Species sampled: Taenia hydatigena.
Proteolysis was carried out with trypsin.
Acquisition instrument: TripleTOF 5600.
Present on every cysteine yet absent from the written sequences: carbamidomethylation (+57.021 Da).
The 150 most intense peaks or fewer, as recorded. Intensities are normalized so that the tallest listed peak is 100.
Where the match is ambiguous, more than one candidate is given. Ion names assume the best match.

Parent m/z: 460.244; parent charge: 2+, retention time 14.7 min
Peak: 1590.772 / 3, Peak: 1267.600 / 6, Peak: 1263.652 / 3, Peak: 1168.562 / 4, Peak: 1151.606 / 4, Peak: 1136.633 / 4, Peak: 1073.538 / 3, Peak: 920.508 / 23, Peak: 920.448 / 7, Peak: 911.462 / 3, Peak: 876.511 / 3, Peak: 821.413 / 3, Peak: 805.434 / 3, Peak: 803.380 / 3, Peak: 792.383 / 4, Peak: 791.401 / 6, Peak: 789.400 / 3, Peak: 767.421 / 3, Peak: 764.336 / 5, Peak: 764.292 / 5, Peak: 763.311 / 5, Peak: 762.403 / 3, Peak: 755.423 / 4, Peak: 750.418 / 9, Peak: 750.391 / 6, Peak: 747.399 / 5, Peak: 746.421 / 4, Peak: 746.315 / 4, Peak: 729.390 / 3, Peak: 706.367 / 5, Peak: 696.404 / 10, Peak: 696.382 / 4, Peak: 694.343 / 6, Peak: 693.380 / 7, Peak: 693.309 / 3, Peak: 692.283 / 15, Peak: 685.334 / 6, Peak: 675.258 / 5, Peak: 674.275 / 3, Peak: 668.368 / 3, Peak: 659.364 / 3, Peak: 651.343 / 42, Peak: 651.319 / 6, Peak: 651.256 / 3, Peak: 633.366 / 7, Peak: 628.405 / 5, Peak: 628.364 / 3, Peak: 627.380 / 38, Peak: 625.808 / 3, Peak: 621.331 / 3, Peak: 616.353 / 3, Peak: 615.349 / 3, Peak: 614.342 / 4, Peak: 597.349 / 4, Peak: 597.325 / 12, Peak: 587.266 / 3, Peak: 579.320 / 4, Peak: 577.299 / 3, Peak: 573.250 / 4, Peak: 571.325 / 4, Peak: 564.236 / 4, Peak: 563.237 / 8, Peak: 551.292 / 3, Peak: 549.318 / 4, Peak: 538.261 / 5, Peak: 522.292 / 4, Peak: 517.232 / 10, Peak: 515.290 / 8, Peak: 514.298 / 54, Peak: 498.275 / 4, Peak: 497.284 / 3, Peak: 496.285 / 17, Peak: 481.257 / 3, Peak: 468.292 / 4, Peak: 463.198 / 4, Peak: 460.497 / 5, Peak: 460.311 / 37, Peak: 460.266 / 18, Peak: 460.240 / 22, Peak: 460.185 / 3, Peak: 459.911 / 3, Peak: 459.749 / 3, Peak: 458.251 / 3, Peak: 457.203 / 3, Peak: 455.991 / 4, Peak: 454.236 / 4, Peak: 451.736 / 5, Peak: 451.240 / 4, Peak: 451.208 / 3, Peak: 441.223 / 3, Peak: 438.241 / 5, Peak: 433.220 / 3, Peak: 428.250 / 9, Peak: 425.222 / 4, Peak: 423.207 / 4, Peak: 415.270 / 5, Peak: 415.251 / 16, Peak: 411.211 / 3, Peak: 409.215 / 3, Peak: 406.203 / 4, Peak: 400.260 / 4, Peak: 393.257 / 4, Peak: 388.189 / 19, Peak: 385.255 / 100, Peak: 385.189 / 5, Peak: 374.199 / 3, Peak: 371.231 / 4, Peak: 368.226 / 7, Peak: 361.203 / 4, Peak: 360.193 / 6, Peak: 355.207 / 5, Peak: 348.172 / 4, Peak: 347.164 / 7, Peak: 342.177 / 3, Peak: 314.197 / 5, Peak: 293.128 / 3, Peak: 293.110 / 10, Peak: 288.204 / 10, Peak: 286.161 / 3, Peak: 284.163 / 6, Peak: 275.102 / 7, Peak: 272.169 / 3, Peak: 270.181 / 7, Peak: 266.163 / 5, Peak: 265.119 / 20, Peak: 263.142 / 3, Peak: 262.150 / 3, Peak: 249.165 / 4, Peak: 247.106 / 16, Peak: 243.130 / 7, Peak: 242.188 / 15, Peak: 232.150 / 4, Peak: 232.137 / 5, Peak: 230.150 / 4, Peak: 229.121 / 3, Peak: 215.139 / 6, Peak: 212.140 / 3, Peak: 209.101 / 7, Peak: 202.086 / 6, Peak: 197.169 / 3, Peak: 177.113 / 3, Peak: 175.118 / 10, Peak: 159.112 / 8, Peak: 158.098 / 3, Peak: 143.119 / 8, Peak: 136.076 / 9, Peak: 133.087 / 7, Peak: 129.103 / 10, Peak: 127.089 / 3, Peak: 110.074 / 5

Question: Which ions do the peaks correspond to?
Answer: 175.118 -> y1 +R, 288.204 -> y2 +L, 385.255 -> y3 +P, 514.298 -> y4 +E, 627.380 -> y5 +I, 314.197 -> y5²⁺, 293.110 -> b2 +EY, 406.203 -> b3 +I, 368.226 -> y3-NH3, 496.285 -> y4-H2O, 275.102 -> b2-H2O, 388.189 -> b3-H2O, 517.232 -> b4-H2O, 265.119 -> a2, 451.240 -> precursor-H2O²⁺, 451.736 -> precursor-NH3²⁺, 136.076 -> immonium Y, 497.284 -> y4-H2O isotope

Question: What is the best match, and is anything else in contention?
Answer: EYIEPLR
P(correct): 98%
Other contenders: none close

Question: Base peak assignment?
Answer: At m/z 385.255: y3, corresponding to the last 3 residues (PLR), charge 1+.

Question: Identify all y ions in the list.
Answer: y1, y2, y3, y4 and y5.

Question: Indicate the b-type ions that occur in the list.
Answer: b2 and b3.

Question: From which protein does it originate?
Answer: Endophilin-A3 (TcWFU_005360, A0ABR4QR40, Taenia crassiceps), residues 128 to 134; it is shared, with other genes numbering 1.